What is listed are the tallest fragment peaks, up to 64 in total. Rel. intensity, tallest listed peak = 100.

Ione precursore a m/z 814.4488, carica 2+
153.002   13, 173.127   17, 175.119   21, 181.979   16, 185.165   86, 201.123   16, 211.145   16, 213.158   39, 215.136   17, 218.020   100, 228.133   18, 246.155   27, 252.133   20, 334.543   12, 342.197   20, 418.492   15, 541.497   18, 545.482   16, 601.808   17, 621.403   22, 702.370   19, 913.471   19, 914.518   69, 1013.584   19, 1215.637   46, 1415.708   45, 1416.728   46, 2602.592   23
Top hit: VIEASDVVLEVLDAR (secure, 99%)
Elemental formula: C71H122N18O25
Share of listed intensity explained: 48%
Bonds covered: 8 of 14
Organism: Homo sapiens
Residues whose order the peaks leave open: V1-I2, S5-D6, V8-L9, E10-D13
Fragment matches: 175.119: y1, 246.155: y2, 702.370: y6, 914.518: y8, 1013.584: y9, 1215.637: y11, 1415.708: y13, 213.158: b2, 342.197: b3, 185.165: a2

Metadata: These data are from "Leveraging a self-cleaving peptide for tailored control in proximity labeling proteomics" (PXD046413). The sample under study is from Homo sapiens. Sample details: material: cells; extract: streptavidin pull-down of biotinylated proteins. Enzymatic digestion was performed using trypsin. Data were collected on Q Exactive HF. Note that fragments of known charge are reported as if singly charged.